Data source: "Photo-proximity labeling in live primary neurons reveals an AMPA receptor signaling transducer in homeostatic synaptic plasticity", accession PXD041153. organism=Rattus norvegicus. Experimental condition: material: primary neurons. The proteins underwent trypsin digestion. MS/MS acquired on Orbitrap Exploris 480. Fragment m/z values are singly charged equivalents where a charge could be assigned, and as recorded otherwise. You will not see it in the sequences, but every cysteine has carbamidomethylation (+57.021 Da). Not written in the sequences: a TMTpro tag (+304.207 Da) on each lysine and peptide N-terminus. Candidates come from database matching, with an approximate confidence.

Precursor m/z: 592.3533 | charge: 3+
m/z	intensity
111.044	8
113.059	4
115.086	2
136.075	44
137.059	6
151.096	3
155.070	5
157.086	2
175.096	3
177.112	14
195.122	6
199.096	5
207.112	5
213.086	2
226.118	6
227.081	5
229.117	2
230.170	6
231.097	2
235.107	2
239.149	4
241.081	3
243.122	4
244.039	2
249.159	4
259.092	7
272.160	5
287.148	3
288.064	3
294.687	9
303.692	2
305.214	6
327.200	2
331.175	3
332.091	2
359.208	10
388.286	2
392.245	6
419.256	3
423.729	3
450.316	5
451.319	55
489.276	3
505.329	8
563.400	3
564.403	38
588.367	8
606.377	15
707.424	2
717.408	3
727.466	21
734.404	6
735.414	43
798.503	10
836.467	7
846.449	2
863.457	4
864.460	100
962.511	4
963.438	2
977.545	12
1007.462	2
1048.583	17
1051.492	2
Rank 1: SLTEELAYLK
ID confidence: 99%
Mods: only the fixed ones | Formula: C69[13C]14H137N13[15N]4O24 | Theoretical neutral mass: 1774.0373 Da | Mass error: +0.4 ppm | Share of listed intensity explained: 71% | Bonds covered: 9 of 9
Fragment matches:
451.319	y1
564.403	y2
727.466	y3
798.503	y4
392.245	b1
505.329	b2
606.377	b3
735.414	b4
864.460	b5
977.545	b6
1048.583	b7
588.367	b3-H2O
717.408	b4-H2O
846.449	b5-H2O
707.424	a4
836.467	a5
207.112	int AY-CO
213.086	int TE-H2O
231.097	int TE
235.107	int AY
241.081	int EE-H2O
259.092	int EE
136.075	imm Y
305.214	cleaved tag